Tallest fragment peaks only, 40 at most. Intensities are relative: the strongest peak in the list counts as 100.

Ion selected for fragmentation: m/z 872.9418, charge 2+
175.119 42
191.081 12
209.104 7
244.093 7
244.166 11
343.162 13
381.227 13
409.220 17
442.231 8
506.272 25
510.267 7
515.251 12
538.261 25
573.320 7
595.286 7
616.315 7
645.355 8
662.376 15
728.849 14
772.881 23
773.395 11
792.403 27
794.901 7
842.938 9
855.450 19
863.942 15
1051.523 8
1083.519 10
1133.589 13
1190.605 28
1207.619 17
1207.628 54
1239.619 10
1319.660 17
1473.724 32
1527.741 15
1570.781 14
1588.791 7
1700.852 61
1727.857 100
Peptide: TVAHEGPVYERPYAR 99%
Molecular formula: C78H117N23O23
Explained intensity: 52%
Source protein: Phosphoribosylformylglycinamidine synthase subunit PurL (purL, A0ABY3Z3V4)
Position in protein: 378-392
Neutral mass: 1743.869 Da
Matched peaks: y1 (175.119) | internal-AH (209.104) | a3 (244.166) | a4 (381.227) | b4 (409.220) | y4 (506.272) | a5 (510.267) | b5 (538.261) | b6 (595.286) | y5-NH3 (645.355) | y5 (662.376) | y12-NH3++ (728.849) | y13++ (772.881) | b8-H2O (773.395) | parent-H2O++ (863.942) | b10 (1083.519) | y9-NH3 (1133.589) | y10-NH3 (1190.605) | y10 (1207.619) | b11 (1239.619) | b12-NH3 (1319.660) | y12 (1473.724) | y13-NH3 (1527.741) | b14 (1570.781)

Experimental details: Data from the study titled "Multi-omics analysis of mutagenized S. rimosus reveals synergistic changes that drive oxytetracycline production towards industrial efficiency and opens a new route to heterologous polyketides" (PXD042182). The sample material stems from Streptomyces rimosus subsp. rimosus. Conditions of this sample: material: cells. Digestion: trypsin. Tandem mass spectra were obtained on Q Exactive HF. Where isotope peaks gave a fragment's charge, it was converted to its singly charged m/z.